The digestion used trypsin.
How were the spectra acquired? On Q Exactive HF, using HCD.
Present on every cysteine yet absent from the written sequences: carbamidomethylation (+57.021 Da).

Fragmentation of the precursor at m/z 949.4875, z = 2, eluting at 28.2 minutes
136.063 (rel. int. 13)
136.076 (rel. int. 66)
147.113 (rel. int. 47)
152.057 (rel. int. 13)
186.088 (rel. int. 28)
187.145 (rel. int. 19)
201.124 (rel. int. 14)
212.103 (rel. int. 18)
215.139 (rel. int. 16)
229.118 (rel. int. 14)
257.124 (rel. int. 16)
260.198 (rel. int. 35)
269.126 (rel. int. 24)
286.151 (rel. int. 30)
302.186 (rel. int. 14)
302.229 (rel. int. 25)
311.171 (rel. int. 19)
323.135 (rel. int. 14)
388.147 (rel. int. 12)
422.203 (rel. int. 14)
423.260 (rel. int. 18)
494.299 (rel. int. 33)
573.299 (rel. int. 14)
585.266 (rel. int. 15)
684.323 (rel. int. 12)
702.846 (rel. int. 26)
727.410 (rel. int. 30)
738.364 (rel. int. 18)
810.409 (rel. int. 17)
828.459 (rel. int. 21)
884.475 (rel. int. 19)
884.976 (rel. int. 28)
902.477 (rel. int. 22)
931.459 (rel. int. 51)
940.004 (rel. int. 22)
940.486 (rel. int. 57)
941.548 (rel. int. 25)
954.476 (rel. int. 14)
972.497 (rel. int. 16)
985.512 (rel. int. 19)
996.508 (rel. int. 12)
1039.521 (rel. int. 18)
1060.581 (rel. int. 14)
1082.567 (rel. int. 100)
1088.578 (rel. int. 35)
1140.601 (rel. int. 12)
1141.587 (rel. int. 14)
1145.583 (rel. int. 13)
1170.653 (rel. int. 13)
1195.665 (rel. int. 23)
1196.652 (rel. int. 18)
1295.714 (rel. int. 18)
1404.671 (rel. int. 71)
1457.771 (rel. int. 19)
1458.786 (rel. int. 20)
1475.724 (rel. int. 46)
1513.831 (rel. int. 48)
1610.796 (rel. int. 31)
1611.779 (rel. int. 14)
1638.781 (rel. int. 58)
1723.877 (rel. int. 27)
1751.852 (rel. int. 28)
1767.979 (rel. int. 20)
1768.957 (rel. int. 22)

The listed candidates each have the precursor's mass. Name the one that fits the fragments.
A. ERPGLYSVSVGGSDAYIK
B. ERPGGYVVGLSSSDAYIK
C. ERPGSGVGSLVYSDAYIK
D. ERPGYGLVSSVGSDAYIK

It's A: ERPGLYSVSVGGSDAYIK.

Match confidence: 99%
Assigned peaks:
136.076 → immonium Y
147.113 → y1
260.198 → y2
269.126 → b2-NH3
286.151 → b2
423.260 → y3
494.299 → y4
573.299 → b11^2
702.846 → b14^2
738.364 → b15^2
810.409 → y8
884.475 → b8-H2O
884.976 → y17^2
902.477 → b8
940.486 → p-H2O^2
972.497 → b9-NH3
996.508 → y10
1060.581 → a10
1088.578 → b10
1145.583 → b11
1404.671 → b14
1475.724 → b15
1610.796 → a16
1638.781 → b16
1723.877 → a17
1751.852 → b17
1768.957 → y17